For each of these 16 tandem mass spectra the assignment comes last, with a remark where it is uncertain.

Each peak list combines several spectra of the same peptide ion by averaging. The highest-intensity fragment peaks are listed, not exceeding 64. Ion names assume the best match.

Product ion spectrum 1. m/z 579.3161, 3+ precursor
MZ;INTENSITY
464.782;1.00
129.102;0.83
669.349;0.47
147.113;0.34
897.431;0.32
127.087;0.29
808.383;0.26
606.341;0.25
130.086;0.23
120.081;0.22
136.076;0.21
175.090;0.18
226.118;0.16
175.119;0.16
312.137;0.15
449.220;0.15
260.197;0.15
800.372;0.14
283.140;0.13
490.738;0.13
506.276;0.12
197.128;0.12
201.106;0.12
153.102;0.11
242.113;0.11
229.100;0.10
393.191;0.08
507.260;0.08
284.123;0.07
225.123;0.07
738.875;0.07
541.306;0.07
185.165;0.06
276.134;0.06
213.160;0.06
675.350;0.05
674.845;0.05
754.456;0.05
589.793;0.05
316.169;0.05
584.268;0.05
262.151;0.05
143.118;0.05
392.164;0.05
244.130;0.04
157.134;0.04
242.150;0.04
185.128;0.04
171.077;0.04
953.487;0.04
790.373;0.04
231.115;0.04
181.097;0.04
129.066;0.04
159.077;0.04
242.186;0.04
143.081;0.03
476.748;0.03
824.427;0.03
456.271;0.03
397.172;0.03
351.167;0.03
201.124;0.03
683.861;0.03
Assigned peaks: y1 +K at 147.113, y2 +L at 260.197, y8 2+ at 464.782, y11 2+ +PAD at 606.341, b2 +Q[Gln->pyro-Glu]L at 225.123, b4 +GD at 397.172, b8 at 808.383, b11 2+ +VRD at 589.793, b13 2+ +VA at 674.845, b14 2+ +Q at 738.875, y1-H2O at 129.102, y1-NH3 at 130.086, y2-H2O at 242.186, y8-NH3 2+ at 456.271, b5-H2O at 507.260, b7-H2O at 675.350, b8-H2O at 790.373, a2 at 197.128, PAD internal at 284.123
Possible peptides: {"Q[Gln->pyro-Glu]LGDKPADVRDVAQLK": "99%"}

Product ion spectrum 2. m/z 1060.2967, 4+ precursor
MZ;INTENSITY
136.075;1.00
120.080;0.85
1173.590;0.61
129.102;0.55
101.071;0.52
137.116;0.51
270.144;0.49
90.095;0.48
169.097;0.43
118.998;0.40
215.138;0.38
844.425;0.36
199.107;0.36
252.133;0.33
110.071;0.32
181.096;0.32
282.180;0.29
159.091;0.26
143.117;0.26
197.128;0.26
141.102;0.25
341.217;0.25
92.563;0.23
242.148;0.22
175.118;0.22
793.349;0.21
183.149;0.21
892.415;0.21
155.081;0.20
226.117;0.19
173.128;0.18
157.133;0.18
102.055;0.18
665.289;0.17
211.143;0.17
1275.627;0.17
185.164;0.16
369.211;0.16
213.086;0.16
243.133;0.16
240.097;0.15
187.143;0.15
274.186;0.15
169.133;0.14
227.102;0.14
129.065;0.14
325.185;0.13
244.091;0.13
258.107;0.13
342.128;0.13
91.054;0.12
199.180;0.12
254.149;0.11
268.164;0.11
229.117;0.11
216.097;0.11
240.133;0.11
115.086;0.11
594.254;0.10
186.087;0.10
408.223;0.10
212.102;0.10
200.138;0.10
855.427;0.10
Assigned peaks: y5 at 594.254, y6 +A at 665.289, y7 +Q at 793.349, y8 +V at 892.415, y11 +PAI at 1173.590, b2 +PT at 199.107, b3 +A at 270.144, b4 +V at 369.211, y1-H2O at 129.102, b2-H2O at 181.096, b3-H2O at 252.133, b5-H2O at 408.223, a3 at 242.148, a4 at 341.217, PAI internal at 282.180, PED internal at 342.128, immonium Q at 101.071, immonium E at 102.055, immonium F at 120.080
Possible peptides: {"PTAVGFAEALNNKDKPEDAVLDVQGIATVTPAIVQACTQDK": "60%"}

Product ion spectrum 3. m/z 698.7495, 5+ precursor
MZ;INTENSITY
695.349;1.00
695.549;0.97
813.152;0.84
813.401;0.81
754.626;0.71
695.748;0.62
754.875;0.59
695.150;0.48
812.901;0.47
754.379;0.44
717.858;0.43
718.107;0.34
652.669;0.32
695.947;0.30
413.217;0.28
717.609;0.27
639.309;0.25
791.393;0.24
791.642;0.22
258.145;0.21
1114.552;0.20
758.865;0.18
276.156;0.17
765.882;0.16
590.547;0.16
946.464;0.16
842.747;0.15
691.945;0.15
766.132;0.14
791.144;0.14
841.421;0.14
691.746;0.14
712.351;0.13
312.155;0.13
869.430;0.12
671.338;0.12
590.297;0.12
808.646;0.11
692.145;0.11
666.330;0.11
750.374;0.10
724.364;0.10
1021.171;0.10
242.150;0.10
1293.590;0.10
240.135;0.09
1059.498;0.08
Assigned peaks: y2 +EK at 276.156, y3 +H at 413.217, y5 +PE at 639.309, y9 at 1114.552, y16 3+ at 652.669, b2 +QL at 242.150, y2-H2O at 258.145, b3-NH3 at 312.155, b6-H2O at 791.393, b12-H2O 2+ at 758.865, prec-H2O 5+ at 695.150, prec-NH3 5+ at 695.349, prec-NH3 5+ M+1 at 695.549, prec-NH3 5+ M+2 at 695.748, prec-NH3 5+ M+3 at 695.947
Possible peptides: {"QLSFFWRPEEVDVSRDRIDYQALPEHEK": "90%"}

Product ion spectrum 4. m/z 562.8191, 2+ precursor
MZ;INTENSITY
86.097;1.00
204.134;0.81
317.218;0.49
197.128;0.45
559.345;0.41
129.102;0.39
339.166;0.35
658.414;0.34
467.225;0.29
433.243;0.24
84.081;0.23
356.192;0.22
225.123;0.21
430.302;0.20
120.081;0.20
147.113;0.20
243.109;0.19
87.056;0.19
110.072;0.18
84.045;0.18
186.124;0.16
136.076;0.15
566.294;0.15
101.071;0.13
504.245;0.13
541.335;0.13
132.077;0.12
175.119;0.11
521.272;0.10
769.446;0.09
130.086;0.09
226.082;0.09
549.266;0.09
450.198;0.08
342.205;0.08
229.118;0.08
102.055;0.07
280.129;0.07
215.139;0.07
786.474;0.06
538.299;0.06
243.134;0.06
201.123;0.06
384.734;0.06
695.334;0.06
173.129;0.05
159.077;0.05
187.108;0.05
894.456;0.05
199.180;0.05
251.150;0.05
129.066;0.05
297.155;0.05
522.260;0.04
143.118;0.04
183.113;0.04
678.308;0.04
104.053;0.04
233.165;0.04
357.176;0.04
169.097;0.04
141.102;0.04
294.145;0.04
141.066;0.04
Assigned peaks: y1 +K at 147.113, y2 +G at 204.134, y3 +L at 317.218, y4 +I at 430.302, y5 +E at 559.345, y6 +V at 658.414, y7 +Q at 786.474, b2 +Q[Gln->pyro-Glu]L at 225.123, b3 +N at 339.166, b4 +Q at 467.225, b5 +V at 566.294, b6 +E at 695.334, y1-H2O at 129.102, y1-NH3 at 130.086, y2-H2O at 186.124, y2-NH3 at 187.108, y5-H2O at 541.335, y7-NH3 at 769.446, y7-H2O 2+ at 384.734, b4-NH3 at 450.198, b5-NH3 at 549.266, b6-NH3 at 678.308, a1 at 84.045, a2 at 197.128, a5 at 538.299, VE-CO internal at 201.123, EI-CO internal at 215.139, VE internal at 229.118, NQ internal at 243.109, EI internal at 243.134, VEI internal at 342.205, LNQ internal at 356.192, QVE internal at 357.176, immonium K-NH3 at 84.081, immonium L/I at 86.097, immonium N at 87.056, immonium Q at 101.071, immonium E at 102.055
Possible peptides: {"Q[Gln->pyro-Glu]LNQVEILGK": "99%"}

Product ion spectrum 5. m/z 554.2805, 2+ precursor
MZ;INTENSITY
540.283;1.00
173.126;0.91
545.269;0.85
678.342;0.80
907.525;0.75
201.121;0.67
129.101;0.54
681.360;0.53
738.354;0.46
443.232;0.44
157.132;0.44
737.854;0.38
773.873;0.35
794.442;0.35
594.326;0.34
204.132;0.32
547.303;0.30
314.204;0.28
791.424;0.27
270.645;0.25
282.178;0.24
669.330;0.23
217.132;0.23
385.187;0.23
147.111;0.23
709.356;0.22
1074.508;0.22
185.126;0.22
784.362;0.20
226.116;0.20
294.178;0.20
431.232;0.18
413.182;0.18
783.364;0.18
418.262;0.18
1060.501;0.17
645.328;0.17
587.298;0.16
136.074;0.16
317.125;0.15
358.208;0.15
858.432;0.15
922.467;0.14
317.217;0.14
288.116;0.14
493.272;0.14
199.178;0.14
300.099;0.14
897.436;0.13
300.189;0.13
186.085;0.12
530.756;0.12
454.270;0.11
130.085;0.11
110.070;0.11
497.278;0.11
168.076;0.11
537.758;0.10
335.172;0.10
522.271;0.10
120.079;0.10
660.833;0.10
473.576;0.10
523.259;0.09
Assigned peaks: y1 +K at 147.111, y2 +G at 204.132, y3 +I at 317.217, y4 +T at 418.262, y5 +E at 547.303, y6 +M at 678.342, y7 +I at 791.424, y8 +M at 922.467, b2 +QG at 186.085, b3 +M at 317.125, y1-H2O at 129.101, y1-NH3 at 130.085, y3-NH3 at 300.189, b2-H2O at 168.076, b3-NH3 at 300.099, b4-NH3 at 413.182, prec-H2O 2+ at 545.269
Possible peptides: {"QGMIMETIGK": "99%"}

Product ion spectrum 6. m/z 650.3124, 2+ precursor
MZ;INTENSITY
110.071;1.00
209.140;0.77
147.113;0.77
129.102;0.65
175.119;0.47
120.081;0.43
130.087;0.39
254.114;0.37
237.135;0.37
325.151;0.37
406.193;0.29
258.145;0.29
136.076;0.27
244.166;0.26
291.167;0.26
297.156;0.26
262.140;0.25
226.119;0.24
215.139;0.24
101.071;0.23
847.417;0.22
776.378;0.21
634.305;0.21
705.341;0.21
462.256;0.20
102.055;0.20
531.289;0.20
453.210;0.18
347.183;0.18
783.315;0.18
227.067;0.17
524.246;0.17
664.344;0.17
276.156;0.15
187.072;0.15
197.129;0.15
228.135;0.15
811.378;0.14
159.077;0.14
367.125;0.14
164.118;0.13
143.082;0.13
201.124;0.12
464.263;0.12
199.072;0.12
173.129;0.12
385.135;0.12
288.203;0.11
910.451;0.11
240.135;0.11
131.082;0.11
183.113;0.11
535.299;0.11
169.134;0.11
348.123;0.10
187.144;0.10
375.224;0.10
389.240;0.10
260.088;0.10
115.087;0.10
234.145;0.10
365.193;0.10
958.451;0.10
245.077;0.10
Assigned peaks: y1 +K at 147.113, y2 +D at 262.140, y3 +L at 375.224, y4 +S at 462.256, y6 +GD at 634.305, y7 +A at 705.341, y8 +A at 776.378, y9 +A at 847.417, b3 +Q[Gln->pyro-Glu]AA at 254.114, b4 +A at 325.151, b5 +Q at 453.210, b6 +A at 524.246, y1-H2O at 129.102, y1-NH3 at 130.087, y10-NH3 at 958.451, a3 at 226.119, a4 at 297.156, GDS internal at 260.088, immonium Q at 101.071
Possible peptides: {"Q[Gln->pyro-Glu]AAAQAAAGDSLDK": "99%"}

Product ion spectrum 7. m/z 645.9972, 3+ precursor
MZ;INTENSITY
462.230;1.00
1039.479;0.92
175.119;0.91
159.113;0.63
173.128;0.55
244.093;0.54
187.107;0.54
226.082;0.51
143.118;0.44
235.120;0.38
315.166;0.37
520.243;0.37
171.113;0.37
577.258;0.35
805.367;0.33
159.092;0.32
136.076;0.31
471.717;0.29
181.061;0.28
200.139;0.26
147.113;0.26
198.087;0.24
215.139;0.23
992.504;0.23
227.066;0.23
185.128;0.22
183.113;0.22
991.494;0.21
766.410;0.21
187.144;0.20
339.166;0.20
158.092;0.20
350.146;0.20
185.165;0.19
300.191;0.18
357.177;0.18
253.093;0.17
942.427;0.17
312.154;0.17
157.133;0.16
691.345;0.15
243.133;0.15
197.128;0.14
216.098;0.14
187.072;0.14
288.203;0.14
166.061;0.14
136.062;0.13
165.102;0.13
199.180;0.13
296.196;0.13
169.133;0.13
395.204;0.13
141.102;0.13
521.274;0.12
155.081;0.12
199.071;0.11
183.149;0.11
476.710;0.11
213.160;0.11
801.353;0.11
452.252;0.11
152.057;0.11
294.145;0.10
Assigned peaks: y1 +R at 175.119, y4 +GTE at 462.230, y5 +N[Deamidated] at 577.258, y7 +DI at 805.367, y8 +H at 942.427, y8 2+ at 471.717, y9 +P at 1039.479, y9 2+ at 520.243, b2 +QD at 244.093, b3 +I at 357.177, y1-NH3 at 158.092, b2-H2O at 226.082, b2-NH3 at 227.066, b3-H2O at 339.166, b4-H2O at 452.252, a2 at 216.098, SLN internal at 315.166, PHD internal at 350.146
Possible peptides: {"QDILSLNIPHDIN[Deamidated]GTER": "99%"}

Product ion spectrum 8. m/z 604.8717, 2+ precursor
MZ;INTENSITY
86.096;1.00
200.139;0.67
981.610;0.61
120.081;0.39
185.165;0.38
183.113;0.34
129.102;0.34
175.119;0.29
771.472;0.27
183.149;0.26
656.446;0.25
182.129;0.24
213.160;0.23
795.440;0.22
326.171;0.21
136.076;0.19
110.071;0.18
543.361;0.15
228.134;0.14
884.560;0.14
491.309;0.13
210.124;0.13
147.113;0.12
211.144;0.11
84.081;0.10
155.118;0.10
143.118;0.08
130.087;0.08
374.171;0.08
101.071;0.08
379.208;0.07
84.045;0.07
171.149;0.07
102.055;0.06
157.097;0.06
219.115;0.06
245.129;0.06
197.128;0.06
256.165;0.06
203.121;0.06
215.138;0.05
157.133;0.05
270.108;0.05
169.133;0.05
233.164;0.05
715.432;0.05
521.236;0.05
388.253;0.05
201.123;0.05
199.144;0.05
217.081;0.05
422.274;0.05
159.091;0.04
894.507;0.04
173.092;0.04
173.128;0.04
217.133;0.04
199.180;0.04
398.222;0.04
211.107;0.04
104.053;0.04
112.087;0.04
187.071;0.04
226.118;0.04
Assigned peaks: y1 +R at 175.119, y5 at 543.361, y6 +L at 656.446, y7 +D at 771.472, y8 +L at 884.560, y9 +P at 981.610, y9 2+ at 491.309, b2 +QV at 228.134, b2-H2O at 210.124, b2-NH3 at 211.107, a1 at 101.071, a2 at 200.139, VP-CO internal at 169.133, VV-CO internal at 171.149, PL-CO internal at 183.149, LV-CO internal at 185.165, VP internal at 197.128, VV internal at 199.144, PL internal at 211.144, LV internal at 213.160, PLD internal at 326.171, immonium Q-NH3 at 84.045, immonium L/I at 86.096, immonium R-NH3 at 112.087
Possible peptides: {"QVPLDLGLVVR": "70%", "QVPLN[Deamidated]LGLVVR": "20%"}

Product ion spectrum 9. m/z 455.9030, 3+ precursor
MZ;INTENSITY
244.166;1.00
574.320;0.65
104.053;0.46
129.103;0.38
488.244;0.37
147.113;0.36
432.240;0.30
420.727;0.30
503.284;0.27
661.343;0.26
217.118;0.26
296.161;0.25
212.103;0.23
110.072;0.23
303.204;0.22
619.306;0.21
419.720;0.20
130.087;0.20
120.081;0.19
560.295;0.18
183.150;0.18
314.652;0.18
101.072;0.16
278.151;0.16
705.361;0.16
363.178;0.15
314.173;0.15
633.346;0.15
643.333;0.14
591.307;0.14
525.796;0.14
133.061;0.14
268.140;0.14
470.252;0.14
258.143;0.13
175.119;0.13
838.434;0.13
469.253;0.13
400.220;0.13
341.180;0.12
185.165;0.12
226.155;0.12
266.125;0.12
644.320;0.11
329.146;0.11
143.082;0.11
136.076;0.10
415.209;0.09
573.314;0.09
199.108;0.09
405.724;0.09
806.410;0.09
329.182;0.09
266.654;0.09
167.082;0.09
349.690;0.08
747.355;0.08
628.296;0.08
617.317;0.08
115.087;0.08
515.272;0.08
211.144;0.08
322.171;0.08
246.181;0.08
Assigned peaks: y1 +K at 147.113, y2 +V at 246.181, y3 +G at 303.204, y5 +AE at 503.284, y6 +A at 574.320, y7 +M at 705.361, y8 +T at 806.410, b3 +QRF at 432.240, b4 +Q at 560.295, b5 +T at 661.343, y1-H2O at 129.103, y1-NH3 at 130.087, b2-NH3 at 268.140, b3-NH3 at 415.209, b5-H2O at 643.333, b5-NH3 at 644.320, b5-H2O 2+ at 322.171, a1 at 101.072, a5 at 633.346, AAEG internal at 329.146, immonium M at 104.053, immonium F at 120.081
Possible peptides: {"QRFQTMAAEGVK": "99%"}

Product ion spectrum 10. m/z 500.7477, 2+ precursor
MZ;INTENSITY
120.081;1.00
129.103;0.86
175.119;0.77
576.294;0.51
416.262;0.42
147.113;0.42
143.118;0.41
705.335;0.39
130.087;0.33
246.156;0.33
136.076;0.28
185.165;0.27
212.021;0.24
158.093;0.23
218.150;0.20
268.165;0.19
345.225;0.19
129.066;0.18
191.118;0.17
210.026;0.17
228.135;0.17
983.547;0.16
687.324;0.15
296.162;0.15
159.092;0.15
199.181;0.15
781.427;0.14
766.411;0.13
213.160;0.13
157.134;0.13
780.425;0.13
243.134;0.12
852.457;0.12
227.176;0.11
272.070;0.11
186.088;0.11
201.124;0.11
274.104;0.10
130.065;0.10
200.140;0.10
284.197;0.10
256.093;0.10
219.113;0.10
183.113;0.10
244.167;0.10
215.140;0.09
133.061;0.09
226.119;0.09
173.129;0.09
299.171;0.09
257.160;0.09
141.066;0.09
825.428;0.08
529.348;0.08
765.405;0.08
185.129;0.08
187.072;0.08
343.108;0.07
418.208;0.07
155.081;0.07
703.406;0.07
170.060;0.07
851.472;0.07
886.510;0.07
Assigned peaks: y1 +R at 175.119, y2 +A at 246.156, y3 +V at 345.225, y4 +A at 416.262, y5 +C[Carbamidomethyl] at 576.294, y6 +E at 705.335, b3 +Q[Gln->pyro-Glu]AI at 296.162, y1-NH3 at 158.093, y6-H2O at 687.324, a2 at 155.081, a3 at 268.165
Possible peptides: {"Q[Gln->pyro-Glu]AIEC[Carbamidomethyl]AVAR": "99%"}

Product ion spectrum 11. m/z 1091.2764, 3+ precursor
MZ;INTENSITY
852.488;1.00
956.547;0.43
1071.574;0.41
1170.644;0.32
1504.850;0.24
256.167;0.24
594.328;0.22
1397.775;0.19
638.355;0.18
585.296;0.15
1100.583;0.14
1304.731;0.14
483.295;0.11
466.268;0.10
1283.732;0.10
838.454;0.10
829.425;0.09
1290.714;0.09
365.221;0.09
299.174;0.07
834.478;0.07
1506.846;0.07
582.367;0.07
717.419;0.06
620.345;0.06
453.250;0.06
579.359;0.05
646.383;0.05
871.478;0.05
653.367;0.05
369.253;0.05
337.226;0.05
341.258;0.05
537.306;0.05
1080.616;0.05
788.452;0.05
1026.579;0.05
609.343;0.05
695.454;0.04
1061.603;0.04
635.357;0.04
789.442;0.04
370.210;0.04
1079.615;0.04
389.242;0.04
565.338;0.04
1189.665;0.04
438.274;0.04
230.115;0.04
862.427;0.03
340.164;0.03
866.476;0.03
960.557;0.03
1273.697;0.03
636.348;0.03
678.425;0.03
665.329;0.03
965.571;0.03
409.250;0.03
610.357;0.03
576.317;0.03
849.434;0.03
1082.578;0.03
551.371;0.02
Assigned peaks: y3 +IEK at 389.242, y6 +GTV at 646.383, y7 +A at 717.419, y8 +A at 788.452, y10 +PA at 956.547, y11 +D at 1071.574, y12 +V at 1170.644, y13 +L at 1283.732, y14 +N at 1397.775, b15 2+ at 789.442, b26-H2O 2+ at 1304.731, AGT internal at 230.115, ALA internal at 256.167, AIN internal at 299.174, ALAI internal at 369.253
Possible peptides: {"Q[Gln->pyro-Glu]N[Deamidated]DQIDVLLAKGVKALAINLVDPAAAGTVIEK": "90%"}

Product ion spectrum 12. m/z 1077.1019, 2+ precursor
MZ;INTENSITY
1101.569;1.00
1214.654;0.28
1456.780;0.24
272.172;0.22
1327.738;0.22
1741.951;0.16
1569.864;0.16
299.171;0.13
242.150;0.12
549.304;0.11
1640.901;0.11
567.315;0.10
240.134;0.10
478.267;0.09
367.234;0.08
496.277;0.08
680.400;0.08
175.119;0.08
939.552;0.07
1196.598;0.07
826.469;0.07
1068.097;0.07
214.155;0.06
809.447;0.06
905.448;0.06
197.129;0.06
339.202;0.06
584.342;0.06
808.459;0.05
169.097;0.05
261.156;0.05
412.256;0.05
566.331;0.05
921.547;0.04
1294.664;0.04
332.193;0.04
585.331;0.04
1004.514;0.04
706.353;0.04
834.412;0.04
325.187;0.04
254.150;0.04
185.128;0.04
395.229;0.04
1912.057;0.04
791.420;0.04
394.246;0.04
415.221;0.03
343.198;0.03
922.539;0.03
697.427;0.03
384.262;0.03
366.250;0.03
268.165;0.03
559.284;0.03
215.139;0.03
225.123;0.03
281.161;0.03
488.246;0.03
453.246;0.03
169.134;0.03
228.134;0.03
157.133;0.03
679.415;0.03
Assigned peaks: y1 +R at 175.119, y2 +P at 272.172, y4 +SE at 488.246, y5 +A at 559.284, y6 +F at 706.353, y7 +Q at 834.412, y8 +A at 905.448, y9 +V at 1004.514, y10 +P at 1101.569, y11 +L at 1214.654, y12 +L at 1327.738, y13 +E at 1456.780, y14 +L at 1569.864, y15 +A at 1640.901, y16 +T at 1741.951, y18 +GI at 1912.057, b2 +QL at 242.150, b3 +G at 299.171, b4 +I at 412.256, b6 +TA at 584.342, b7 +L at 697.427, b8 +E at 826.469, b9 +L at 939.552, b2-NH3 at 225.123, b3-H2O at 281.161, b4-H2O at 394.246, b4-NH3 at 395.229, b5-NH3 at 496.277, b6-H2O at 566.331, b6-NH3 at 567.315, b7-H2O at 679.415, b7-NH3 at 680.400, b8-H2O at 808.459, b8-NH3 at 809.447, b9-H2O at 921.547, a2 at 214.155, a4 at 384.262, prec-H2O 2+ at 1068.097, AL-CO internal at 157.133, PV-CO internal at 169.134, AL internal at 185.128, PV internal at 197.129, IT internal at 215.139, PVA internal at 268.165, GITA internal at 343.198, TALE internal at 415.221, b9-H2O M+1 at 922.539
Possible peptides: {"QLGITALELLPVAQFASEPR": "99%"}

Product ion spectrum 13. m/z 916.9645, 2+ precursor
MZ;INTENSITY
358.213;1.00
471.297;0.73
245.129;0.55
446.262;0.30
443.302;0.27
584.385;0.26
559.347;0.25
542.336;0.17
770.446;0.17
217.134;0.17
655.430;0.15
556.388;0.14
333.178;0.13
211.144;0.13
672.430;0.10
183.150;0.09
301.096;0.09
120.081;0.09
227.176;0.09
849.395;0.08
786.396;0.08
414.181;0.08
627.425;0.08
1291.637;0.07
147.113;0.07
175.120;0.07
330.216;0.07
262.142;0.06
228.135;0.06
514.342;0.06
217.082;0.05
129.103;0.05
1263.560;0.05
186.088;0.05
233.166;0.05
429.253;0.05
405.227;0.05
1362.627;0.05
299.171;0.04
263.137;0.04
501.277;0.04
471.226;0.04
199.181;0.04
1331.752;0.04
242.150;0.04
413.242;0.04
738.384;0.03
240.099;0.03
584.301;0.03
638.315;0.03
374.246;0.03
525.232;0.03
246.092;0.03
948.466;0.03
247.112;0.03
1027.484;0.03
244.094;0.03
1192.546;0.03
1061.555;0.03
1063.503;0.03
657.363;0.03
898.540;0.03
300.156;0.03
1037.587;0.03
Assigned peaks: y1 +K at 147.113, y2 +D at 262.142, y8 at 1063.503, y9 +E at 1192.546, y10 +A at 1263.560, y11 +V at 1362.627, y12 2+ +I at 738.384, b2 +PL at 211.144, b3 +F at 358.213, b4 +I at 471.297, b7 +VAE at 770.446, b13 2+ at 786.396, y1-H2O at 129.103, a2 at 183.150, a3 at 330.216, a4 at 443.302, VAE internal at 300.156, LFI internal at 374.246, IVAE internal at 413.242, immonium F at 120.081
Possible peptides: {"PLFIVAEYWSHEVDK": "99%"}

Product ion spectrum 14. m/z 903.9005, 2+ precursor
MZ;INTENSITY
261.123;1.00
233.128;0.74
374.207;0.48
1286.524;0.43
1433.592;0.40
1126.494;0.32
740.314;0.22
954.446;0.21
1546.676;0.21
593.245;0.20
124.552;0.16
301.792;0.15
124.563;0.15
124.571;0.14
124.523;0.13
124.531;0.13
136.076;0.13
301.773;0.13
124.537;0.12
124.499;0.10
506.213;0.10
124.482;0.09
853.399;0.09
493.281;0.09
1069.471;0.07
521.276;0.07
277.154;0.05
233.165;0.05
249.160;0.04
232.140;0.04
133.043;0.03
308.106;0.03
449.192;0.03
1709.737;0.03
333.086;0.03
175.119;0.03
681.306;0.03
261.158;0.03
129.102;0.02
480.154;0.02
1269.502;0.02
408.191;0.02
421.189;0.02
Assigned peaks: y1 +R at 175.119, y2 +G at 232.140, y4 +GC[Carbamidomethyl] at 449.192, y5 +G at 506.213, y6 +S at 593.245, y7 +F at 740.314, y8 +L at 853.399, y9 +T at 954.446, y10 +D at 1069.471, y11 +G at 1126.494, y12 +C[Carbamidomethyl] at 1286.524, y13 +F at 1433.592, y14 +L at 1546.676, y15 +Y at 1709.737, b2 +PY at 261.123, b3 +L at 374.207, b4 +F at 521.276, b5 +C[Carbamidomethyl] at 681.306, y12-NH3 at 1269.502, a2 at 233.128, a4 at 493.281, LF-CO internal at 233.165, YL-CO internal at 249.160, LF internal at 261.158, YL internal at 277.154, FC[Carbamidomethyl] internal at 308.106, C[Carbamidomethyl]GD internal at 333.086, LFC[Carbamidomethyl] internal at 421.189, FC[Carbamidomethyl]GD internal at 480.154, immonium C(cam) at 133.043, immonium Y at 136.076
Possible peptides: {"PYLFC[Carbamidomethyl]GDTLFSGGC[Carbamidomethyl]GR": "99%"}

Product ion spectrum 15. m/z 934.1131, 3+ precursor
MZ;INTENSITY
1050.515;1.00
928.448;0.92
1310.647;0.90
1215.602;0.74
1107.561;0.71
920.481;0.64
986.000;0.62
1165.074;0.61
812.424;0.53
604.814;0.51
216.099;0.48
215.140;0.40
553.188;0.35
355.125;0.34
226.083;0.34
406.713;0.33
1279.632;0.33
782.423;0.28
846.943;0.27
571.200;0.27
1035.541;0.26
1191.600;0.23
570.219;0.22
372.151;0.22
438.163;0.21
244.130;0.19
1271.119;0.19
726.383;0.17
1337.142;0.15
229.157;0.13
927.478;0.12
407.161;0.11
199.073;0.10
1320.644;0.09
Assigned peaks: y6 at 812.424, y6 2+ at 406.713, y10 2+ at 604.814, y13 2+ +LLE at 782.423, y14 2+ +E at 846.943, y15 2+ +F at 920.481, y16 2+ +M at 986.000, y17 2+ +E at 1050.515, b3 +QDQ at 372.151, y10-NH3 at 1191.600, y11-NH3 at 1320.644, b2-H2O at 226.083, b3-NH3 at 355.125, b5-H2O at 570.219, b5-NH3 at 571.200, a2 at 216.099, prec-NH3 3+ at 928.448
Possible peptides: {"QDQTDIEMFELLEPIADGFRNYR": "90%"}

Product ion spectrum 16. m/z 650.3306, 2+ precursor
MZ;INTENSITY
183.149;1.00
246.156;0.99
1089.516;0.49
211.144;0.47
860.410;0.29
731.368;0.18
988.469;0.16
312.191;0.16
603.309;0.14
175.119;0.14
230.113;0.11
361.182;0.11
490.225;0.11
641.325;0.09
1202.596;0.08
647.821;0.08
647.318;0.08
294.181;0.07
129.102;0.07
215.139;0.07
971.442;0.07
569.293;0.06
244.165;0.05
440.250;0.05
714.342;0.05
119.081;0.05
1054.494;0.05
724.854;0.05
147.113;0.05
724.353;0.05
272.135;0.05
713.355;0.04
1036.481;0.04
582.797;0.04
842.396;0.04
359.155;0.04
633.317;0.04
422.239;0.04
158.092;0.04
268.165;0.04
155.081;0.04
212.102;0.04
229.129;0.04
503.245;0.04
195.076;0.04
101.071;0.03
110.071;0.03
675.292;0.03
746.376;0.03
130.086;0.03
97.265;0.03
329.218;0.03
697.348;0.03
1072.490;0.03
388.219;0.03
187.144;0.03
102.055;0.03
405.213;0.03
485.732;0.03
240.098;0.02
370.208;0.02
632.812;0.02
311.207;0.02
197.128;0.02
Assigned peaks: y1 +R at 175.119, y2 +A at 246.156, y3 +D at 361.182, y4 +E at 490.225, y5 +L at 603.309, y6 +Q at 731.368, y7 +E at 860.410, y8 +Q at 988.469, y9 +T at 1089.516, y10 +L at 1202.596, b2 +PL at 211.144, b3 +T at 312.191, b4 +Q at 440.250, b5 +E at 569.293, b6 +Q at 697.348, y1-NH3 at 158.092, y2-NH3 at 229.129, y6-H2O at 713.355, y6-NH3 at 714.342, y7-H2O at 842.396, y8-NH3 at 971.442, y8-H2O 2+ at 485.732, y9-NH3 at 1072.490, b3-H2O at 294.181, b4-H2O at 422.239, a2 at 183.149, prec-H2O 2+ at 641.325, LT-CO internal at 187.144, LT-H2O internal at 197.128, TQ-H2O internal at 212.102, LT internal at 215.139, TQ internal at 230.113, TQE internal at 359.155, immonium Q at 101.071, immonium E at 102.055
Possible peptides: {"PLTQEQLEDAR": "99%"}

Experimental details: Species sampled: Escherichia coli. Peptide fragmentation: HCD.